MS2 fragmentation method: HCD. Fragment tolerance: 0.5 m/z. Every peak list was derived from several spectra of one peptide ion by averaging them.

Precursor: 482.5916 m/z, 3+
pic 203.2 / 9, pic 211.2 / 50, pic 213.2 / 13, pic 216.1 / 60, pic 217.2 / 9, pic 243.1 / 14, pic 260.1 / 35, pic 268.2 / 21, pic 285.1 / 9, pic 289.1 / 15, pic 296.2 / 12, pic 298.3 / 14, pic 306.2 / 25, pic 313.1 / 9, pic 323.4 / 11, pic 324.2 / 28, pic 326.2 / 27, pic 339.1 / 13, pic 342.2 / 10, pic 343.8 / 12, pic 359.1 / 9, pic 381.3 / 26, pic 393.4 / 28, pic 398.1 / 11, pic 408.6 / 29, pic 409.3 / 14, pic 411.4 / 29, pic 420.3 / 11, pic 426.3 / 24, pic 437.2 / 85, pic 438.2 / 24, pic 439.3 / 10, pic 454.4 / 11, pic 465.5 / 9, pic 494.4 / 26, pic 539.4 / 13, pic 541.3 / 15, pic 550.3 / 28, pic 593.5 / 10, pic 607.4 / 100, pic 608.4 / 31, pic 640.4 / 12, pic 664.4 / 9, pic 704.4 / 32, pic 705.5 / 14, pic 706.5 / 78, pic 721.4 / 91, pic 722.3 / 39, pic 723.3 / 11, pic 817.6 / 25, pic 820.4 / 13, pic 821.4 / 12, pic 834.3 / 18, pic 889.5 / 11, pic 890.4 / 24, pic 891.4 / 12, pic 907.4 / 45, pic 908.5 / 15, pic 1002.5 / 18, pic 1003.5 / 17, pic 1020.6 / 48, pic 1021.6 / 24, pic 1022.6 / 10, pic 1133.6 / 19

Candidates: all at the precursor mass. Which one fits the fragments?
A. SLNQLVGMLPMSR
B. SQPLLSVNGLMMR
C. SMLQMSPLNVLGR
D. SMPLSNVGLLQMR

Which one? B, SQPLLSVNGLMMR. Number of matched b and y ions: 3 for A, 14 for B, 1 for C and 5 for D.

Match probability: 0.99
Peak identities: 306.2: y2 +MR, 437.2: y3 +M, 550.3: y4 +L, 607.4: y5 +G, 721.4: y6 +N, 820.4: y7 +V, 907.4: y8 +S, 454.4: y8++, 1020.6: y9 +L, 1133.6: y10 +L, 216.1: b2 +SQ, 313.1: b3 +P, 426.3: b4 +L, 539.4: b5 +L, 289.1: y2-NH3, 890.4: y8-NH3, 296.2: b3-NH3, 285.1: a3, 420.3: b8++ or y3-NH3, 438.2: y3 13C, 608.4: y5 13C, 722.3: y6 13C, 891.4: y8-NH3 13C, 908.5: y8 13C, 1021.6: y9 13C